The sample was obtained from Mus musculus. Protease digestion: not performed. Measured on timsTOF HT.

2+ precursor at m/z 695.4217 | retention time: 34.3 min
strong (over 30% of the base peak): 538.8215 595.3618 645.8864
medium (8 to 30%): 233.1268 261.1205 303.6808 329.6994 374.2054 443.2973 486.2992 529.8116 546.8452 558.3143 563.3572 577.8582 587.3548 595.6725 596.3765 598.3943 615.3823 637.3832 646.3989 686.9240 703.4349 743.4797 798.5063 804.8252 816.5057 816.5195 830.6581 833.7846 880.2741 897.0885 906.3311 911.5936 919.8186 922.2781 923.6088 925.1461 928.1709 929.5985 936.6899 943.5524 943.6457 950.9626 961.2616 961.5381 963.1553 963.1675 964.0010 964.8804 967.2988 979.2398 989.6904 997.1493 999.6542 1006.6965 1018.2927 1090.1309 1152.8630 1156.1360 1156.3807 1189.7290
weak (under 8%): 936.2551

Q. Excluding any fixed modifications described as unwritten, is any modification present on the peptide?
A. Modifications to report: none.

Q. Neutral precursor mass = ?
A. 1388.829 Da, calculated as (m/z − 1.00728) × 2.

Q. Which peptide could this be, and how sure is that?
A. VTPYILKKLDSI (confidence 99%)

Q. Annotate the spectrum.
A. {"int(PYI)": 374.2054, "y9^2": 546.8452, "y5-17": 558.3143, "y10^2": 595.3618, "int(PYILK)": 615.3823, "y11-17^2": 637.3832, "y11^2": 645.8864, "y6": 703.4349, "int(PYILKK)": 743.4797, "y7-18": 798.5063, "y7": 816.5195, "y8-18": 911.5936, "y8": 929.5985, "y10": 1189.7290}

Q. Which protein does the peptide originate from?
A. Mitochondrial import receptor subunit TOM5 homolog (Tomm5, B1AXP6), residues 40 to 51.

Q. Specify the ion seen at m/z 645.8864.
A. Peak m/z 645.8864 -> y11^2: the last 11 residues (TPYILKKLDSI), charge 2+.